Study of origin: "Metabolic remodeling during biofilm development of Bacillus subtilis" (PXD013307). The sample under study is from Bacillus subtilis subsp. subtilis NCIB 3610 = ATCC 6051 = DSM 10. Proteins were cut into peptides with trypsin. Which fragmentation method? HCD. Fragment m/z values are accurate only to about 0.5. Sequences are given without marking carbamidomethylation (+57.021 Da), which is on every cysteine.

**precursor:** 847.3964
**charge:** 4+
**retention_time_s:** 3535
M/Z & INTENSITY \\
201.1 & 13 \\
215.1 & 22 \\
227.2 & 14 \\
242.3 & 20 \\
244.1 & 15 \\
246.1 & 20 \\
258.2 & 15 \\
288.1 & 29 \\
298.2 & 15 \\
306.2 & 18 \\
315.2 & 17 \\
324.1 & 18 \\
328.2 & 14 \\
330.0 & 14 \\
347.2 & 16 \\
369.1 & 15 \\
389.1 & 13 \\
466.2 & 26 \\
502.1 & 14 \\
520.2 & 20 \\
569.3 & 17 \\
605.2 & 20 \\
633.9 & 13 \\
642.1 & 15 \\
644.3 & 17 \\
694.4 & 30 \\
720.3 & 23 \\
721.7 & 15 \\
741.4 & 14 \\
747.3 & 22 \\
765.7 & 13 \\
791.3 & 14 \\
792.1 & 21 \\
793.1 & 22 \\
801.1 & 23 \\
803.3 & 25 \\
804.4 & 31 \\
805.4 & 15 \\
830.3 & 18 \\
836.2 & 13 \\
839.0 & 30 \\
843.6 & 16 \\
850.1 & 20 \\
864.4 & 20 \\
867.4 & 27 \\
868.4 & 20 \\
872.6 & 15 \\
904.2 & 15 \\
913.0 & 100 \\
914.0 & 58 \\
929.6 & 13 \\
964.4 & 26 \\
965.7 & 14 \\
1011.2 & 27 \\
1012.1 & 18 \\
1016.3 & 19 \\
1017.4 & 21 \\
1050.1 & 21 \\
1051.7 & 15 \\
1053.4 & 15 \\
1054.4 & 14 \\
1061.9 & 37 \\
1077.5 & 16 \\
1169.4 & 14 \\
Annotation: 246.1 [y2 +AR]; 347.2 [y3 +T]; 605.2 [y5 +EE]; 720.3 [y6 +D]; 867.4 [y7 +F]; 1053.4 [y9 +GE]; 215.1 [b2 +TI]; 801.1 [b14²⁺]; 642.1 [b6 or y11²⁺]
Proposed peptide: TINEAIQELKDEDTLLFMNDGEFDEETAR - probable
Modified residues: none
Mass error: +1.7 ppm
Precursor neutral mass: 3385.556 Da